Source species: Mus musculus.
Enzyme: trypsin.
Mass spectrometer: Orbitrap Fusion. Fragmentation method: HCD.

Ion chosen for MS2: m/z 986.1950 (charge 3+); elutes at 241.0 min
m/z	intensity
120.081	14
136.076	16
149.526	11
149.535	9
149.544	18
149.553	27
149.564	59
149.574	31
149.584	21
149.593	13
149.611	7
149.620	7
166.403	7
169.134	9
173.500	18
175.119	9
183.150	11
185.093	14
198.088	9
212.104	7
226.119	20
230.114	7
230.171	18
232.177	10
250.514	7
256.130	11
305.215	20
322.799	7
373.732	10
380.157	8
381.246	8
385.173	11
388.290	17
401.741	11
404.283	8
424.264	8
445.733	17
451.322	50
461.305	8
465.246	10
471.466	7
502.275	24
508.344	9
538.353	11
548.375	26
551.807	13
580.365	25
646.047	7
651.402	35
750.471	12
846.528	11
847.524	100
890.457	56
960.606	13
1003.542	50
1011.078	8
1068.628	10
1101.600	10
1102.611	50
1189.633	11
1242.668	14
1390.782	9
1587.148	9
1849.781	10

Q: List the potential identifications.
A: [TMTpro]-VDQNELVSASESQTGFLPVAEK[TMTpro]
ID confidence: 99%

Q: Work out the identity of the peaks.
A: 451.322 -> y1+ +K[TMTpro] | 580.365 -> y2+ +E | 651.402 -> y3+ +A | 750.471 -> y4+ +V | 847.524 -> y5+ +P | 424.264 -> y5++ | 960.606 -> y6+ +L | 404.283 -> b1+ +[TMTpro]-V | 890.457 -> b5+ | 1003.542 -> b6+ +L | 1102.611 -> b7+ +V | 1189.633 -> b8+ +S | 1242.668 -> b9-H2O+ | 212.104 -> int QT-H2O | 230.114 -> int QT | 120.081 -> imm(F) | 305.215 -> tag ion